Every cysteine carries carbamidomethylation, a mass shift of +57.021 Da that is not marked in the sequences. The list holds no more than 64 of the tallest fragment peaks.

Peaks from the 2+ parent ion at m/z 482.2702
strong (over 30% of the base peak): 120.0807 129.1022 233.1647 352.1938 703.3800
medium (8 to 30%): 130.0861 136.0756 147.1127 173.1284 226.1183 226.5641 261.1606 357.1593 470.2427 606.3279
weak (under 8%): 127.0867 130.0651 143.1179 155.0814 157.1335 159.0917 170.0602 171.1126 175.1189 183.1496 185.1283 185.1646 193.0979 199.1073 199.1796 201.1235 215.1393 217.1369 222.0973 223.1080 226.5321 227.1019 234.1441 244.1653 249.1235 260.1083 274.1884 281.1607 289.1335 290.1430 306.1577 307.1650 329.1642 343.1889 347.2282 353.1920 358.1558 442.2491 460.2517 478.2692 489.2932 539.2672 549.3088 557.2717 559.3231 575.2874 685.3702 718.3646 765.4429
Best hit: FLPGAMLSK [firm, 99%]
Modified residues: none
Theoretical neutral mass: 962.5259 Da
Precursor mass error: -0.1 ppm
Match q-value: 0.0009
From protein: Uncharacterized protein (Ferpe_0834, H9UBQ7)
Taxon: Fervidobacterium pennivorans
Precursor neutral mass: 962.526 Da
Explained peaks:
ion	m/z
y1+	147.1127
y2+	234.1441
y3+	347.2282
y4+	478.2692
y5+	549.3088
y6+	606.3279
y7+	703.3800
y7++	352.1938
b2+	261.1606
y1-H2O+	129.1022
y1-NH3+	130.0861
y7-H2O+	685.3702
y7-H2O++	343.1889
a2+	233.1647
internal-PG-CO	127.0867
internal-PG	155.0814
internal-LS-CO	173.1284
internal-LS	201.1235
internal-PGA	226.1183
internal-GAM	260.1083
internal-PGAM	357.1593
internal-PGAML	470.2427
internal-PGAMLS	557.2717
immonium F	120.0807

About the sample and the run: The sample was prepared from Fervidobacterium pennivorans DSM 9078. The sample: strain: DSM 9078; genome: CP003260. Proteolysis: trypsin. Tandem mass spectra were obtained on Orbitrap Exploris 480.